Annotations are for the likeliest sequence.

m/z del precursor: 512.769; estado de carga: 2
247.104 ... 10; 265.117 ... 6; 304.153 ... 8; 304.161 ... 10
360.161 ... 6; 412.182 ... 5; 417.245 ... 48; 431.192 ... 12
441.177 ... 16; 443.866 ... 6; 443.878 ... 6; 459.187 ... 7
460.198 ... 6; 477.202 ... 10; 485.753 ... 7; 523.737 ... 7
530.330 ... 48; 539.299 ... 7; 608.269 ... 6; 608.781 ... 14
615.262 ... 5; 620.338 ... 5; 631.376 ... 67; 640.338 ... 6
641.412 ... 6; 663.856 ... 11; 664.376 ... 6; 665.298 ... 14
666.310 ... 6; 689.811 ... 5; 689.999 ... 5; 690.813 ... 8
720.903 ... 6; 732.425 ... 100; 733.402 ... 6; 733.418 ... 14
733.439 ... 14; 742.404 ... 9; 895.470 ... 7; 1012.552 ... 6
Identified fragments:
- a2, 265.117
- y2, 304.161
- y3, 417.245
- b4-H2O, 477.202
- y4, 530.330
- y5, 631.376
- y6, 732.425
Peptide: EYTTILER (0.99)
Modifications: none; Monoisotopic mass: 1023.5237 Da; Matched intensity: 53%; Cleavages seen: 5 of 7; From protein: Malate dehydrogenase (NEF87_004182, A0ABY6HWK7); Taxon: Candidatus Lokiarchaeum; Observed mass: 1023.523 Da; Residues whose order the peaks leave open: E1-Y2, E7-R8

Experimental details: This one is from Candidatus Lokiarchaeum ossiferum. Conditions of this sample: material: formaldehyde-crosslinked cell lysate; treatment: anti-Lokiactin antibody pull-down; extract: immunoprecipitation, on-bead digest. Digested with trypsin. Instrument: timsTOF HT.